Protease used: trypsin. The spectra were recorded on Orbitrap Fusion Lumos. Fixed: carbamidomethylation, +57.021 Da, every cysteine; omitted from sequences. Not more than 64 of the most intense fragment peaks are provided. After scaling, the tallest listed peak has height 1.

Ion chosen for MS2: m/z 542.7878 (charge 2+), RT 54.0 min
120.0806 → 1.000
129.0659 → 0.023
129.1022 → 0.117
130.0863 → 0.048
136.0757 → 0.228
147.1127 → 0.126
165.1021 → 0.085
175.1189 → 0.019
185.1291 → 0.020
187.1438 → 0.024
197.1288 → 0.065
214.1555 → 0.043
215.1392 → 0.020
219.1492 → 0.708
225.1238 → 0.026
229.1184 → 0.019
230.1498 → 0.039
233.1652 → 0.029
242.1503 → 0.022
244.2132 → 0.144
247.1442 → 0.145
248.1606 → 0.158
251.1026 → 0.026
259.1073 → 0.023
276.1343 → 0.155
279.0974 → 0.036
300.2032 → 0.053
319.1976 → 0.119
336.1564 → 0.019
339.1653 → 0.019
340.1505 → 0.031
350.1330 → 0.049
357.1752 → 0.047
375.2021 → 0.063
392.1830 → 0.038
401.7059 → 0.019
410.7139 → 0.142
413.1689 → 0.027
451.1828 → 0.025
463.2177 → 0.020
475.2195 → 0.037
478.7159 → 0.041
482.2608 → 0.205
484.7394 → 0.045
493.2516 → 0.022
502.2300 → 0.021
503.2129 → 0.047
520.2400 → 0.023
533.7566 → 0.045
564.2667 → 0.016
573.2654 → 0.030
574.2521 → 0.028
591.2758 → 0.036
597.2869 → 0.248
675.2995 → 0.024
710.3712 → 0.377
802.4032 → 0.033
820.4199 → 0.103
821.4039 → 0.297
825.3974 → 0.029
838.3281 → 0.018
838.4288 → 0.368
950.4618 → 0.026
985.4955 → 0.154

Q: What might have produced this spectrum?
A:
1. VFQIDYATK | 99%

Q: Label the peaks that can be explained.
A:
F immonium 120.0806
y1-H2O 129.1022
y1-NH3 130.0863
Y immonium 136.0757
y1 147.1127
QI-CO internal 214.1555
a2 219.1492
ID internal 229.1184
y2-H2O 230.1498
QI internal 242.1503
b2 247.1442
y2 248.1606
DY-CO internal 251.1026
FQ internal 276.1343
DY internal 279.0974
y3 319.1976
YAT internal 336.1564
DYA internal 350.1330
QID internal 357.1752
b3 375.2021
IDY internal 392.1830
y7-H2O²⁺ 410.7139
DYAT internal 451.1828
IDYA internal 463.2177
y4 482.2608
y8-NH3²⁺ 484.7394
y8²⁺ 493.2516
QIDY internal 520.2400
y5 597.2869
y6 710.3712
y7-H2O 820.4199
y7-NH3 821.4039
y7 838.4288
y8 985.4955

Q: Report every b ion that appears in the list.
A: b2 and b3.

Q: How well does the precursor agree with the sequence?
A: Taking 542.7873 as the calculated m/z, the error equals +0.9 ppm.

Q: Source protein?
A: Proteasome subunit alpha type (EHI_029210, C4MAW8), residues 21 to 29 (not unique: other genes encoding it, 1).